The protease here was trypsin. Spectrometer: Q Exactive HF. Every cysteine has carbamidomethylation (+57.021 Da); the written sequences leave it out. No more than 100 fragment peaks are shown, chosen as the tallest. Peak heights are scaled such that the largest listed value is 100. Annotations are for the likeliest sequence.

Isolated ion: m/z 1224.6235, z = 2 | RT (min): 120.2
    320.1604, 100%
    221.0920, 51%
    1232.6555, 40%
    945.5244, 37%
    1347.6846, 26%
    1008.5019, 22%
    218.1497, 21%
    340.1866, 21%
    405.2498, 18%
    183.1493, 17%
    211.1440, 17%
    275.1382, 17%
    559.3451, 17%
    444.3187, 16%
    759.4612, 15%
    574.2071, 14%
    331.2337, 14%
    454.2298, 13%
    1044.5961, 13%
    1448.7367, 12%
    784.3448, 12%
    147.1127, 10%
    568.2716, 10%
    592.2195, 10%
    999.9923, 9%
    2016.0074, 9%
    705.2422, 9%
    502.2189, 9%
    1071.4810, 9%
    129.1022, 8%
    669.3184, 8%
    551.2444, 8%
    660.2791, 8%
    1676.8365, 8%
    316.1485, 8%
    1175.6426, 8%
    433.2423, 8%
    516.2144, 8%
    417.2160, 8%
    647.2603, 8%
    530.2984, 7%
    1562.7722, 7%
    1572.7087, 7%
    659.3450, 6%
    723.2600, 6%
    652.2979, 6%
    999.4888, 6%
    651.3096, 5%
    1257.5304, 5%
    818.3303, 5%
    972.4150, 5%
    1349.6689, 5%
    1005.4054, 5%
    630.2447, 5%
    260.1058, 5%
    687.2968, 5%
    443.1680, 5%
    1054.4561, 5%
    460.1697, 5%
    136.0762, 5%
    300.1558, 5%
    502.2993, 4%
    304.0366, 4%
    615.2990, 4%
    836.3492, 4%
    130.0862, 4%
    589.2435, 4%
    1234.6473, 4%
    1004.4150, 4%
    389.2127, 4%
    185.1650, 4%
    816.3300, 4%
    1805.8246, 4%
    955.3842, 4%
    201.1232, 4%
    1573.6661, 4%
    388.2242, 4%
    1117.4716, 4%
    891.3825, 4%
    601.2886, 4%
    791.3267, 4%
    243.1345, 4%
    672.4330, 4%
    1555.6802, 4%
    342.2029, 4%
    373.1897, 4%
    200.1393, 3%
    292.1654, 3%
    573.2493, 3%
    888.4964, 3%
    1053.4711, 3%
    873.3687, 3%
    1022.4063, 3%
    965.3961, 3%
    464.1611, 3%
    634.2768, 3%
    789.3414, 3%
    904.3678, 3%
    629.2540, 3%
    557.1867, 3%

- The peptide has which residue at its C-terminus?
  Lysine (K).

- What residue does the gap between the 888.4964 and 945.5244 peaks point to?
  The observed gap, 57.0280, agrees with the residue mass of glycine (G), 57.0215.

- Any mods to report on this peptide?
  Yes. To be listed: deamidation on N11.

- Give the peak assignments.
  b3	320.1604
b2	221.0920
y12	1232.6555
y9	945.5244
y13	1347.6846
y19++	1008.5019
y2	218.1497
int(PLE)	340.1866
a4	405.2498
int(IP-CO)	183.1493
int(IP)	211.1440
y5	559.3451
y4	444.3187
y7	759.4612
y3	331.2337
int(PLEN)	454.2298
y10	1044.5961
y14	1448.7367
y1	147.1127
int(PLENN)	568.2716
y19-NH3++	999.9923
y19	2016.0074
y1-H2O	129.1022
int(PLENNT)	669.3184
int(SID)	316.1485
y11	1175.6426
b4	433.2423
b5	530.2984
y15	1562.7722
y19-H2O++	999.4888
imm. Y	136.0762
a5	502.2993
y1-NH3	130.0862
y2-NH3	201.1232
int(LE)	243.1345
y6	672.4330
int(IDL)	342.2029
y2-H2O	200.1393
a3	292.1654
y8	888.4964

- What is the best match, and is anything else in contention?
  YGVIPLENNTN[Deamidated]GMVGESIDLLAK 99%

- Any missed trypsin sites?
  None were missed.